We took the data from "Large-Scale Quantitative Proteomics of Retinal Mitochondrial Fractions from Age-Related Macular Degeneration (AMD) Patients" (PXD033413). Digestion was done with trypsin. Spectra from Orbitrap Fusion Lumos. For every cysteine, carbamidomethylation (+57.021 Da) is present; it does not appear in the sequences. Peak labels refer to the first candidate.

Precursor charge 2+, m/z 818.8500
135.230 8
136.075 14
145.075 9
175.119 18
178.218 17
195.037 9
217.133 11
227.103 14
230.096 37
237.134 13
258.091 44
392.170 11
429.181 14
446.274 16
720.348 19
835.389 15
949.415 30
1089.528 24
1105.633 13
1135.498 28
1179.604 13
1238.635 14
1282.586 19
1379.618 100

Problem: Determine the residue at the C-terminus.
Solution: Arginine, R.

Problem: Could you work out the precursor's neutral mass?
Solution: Evaluating 2 × (m/z − 1.00728) gives 1635.685 Da.

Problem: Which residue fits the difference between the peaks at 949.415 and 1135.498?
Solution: Measured gap 186.083 versus residue mass 186.079: a match to tryptophan (W).

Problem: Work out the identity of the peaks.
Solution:
175.119 → y1
392.170 → y3
720.348 → y6
949.415 → y8
1135.498 → y9
1379.618 → y11
258.091 → b2
230.096 → a2

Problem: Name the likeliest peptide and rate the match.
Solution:
#1 PCPFWNDISQCGR, 99%

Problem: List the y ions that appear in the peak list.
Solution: y1, y3, y6, y8, y9 and y11.